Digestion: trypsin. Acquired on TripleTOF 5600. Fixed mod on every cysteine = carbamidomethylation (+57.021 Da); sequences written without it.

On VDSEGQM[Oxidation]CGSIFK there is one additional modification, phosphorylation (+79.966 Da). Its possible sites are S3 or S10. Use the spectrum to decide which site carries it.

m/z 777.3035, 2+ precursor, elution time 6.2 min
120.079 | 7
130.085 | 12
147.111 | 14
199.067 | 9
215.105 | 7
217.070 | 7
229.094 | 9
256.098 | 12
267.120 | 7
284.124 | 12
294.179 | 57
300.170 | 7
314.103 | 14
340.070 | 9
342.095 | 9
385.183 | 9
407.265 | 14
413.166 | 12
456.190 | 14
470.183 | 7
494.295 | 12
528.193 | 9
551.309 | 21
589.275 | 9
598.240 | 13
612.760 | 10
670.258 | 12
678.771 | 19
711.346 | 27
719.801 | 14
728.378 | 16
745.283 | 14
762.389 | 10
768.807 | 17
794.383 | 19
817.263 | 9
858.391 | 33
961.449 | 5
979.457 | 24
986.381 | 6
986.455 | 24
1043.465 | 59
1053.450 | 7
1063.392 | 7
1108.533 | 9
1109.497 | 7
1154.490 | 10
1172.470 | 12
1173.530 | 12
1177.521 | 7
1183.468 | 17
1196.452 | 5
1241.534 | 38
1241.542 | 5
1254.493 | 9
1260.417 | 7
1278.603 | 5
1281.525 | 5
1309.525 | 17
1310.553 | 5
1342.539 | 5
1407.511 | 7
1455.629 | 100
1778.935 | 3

The modification is on S3: VDS[Phospho]EGQM[Oxidation]CGSIFK. The modification must be on S3, not on S10, to fit y6 at 711.346, y7 at 858.391 and y9 at 1043.465.

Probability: 0.99
Annotated peaks:
imm F: 120.079
y1-NH3: 130.085
y1: 147.111
b2: 215.105
b3-H3PO4: 284.124
y2: 294.179
y3: 407.265
b4-H3PO4: 413.166
b5-H3PO4: 470.183
y4: 494.295
y5: 551.309
b6-H3PO4: 598.240
y11(2+): 670.258
y12-H3PO4(2+): 678.771
y6: 711.346
b7-H3PO4: 745.283
y7-CH4SO: 794.383
y7: 858.391
y8: 986.455
y9: 1043.465
y10-H2O: 1154.490
y11-H3PO4: 1241.534
b11: 1260.417
b12-H3PO4: 1309.525
b12: 1407.511